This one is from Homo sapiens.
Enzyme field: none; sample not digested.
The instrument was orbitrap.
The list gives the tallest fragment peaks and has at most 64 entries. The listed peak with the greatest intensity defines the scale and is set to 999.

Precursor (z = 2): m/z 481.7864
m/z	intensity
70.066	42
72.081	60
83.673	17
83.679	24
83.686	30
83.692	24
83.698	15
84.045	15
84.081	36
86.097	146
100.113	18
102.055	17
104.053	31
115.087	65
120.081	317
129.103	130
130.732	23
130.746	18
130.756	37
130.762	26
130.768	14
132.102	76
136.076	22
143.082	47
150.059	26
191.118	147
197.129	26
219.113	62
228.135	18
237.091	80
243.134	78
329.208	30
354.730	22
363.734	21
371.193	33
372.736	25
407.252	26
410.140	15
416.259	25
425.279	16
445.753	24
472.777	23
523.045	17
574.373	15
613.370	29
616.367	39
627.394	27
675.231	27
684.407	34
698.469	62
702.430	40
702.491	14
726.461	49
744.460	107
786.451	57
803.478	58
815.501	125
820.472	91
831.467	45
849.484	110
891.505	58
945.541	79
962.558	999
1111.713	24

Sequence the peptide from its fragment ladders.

Charge 2+ and m/z 481.7864 put the neutral mass of the precursor at 961.558 Da.

Take water plus a proton (19.018) as the start and read the y series from the C-terminus:
y1 132.102: +113.084 = L/I
y ion 616.367: +484.265 = an unread stretch
y ion 744.460: +128.093 = K
y ion 815.501: +71.041 = A
Subtract the last y ion from the whole peptide (MH+): 147.06 = F

b series from the N-terminal end, starting value H+ (1.007):
b2 219.113: +218.106 = a gap (could be A + F, in either order)
b ion 574.373: +355.260 = an unread stretch
b ion 702.430: +128.057 = Q
b ion 831.467: +129.037 = E
From: last b ion; to: whole peptide (MH+ - H2O); difference: 113.09 = L/I

b 574.373 plus y 616.367 differs from the neutral mass plus two protons by 227.17 = a gap (could be K + V, in either order)

These singly charged ions give only part of the sequence: FAK{227.17}QEL. Leu and Ile weigh the same, so both are written L.

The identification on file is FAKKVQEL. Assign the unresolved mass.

- KV: calculated 227.163, observed 227.17
The peptide's calculated mass is 961.560 Da.

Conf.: 99%
Fragment assignments: imm F 120.081 | a2 191.118 | imm L/I 86.097 | y7 815.501 | y6 744.460 | y2-H2O 243.134 | y1 132.102 | b2 219.113 | imm V 72.081 | a7 803.478 | b7 831.467 | b6 702.430 | y5 616.367 | imm K-NH3 84.081 | y3-H2O 371.193 | y6^2 372.736 | y6-H2O^2 363.734 | imm E 102.055 | imm E-H2O 84.045 | b5 574.373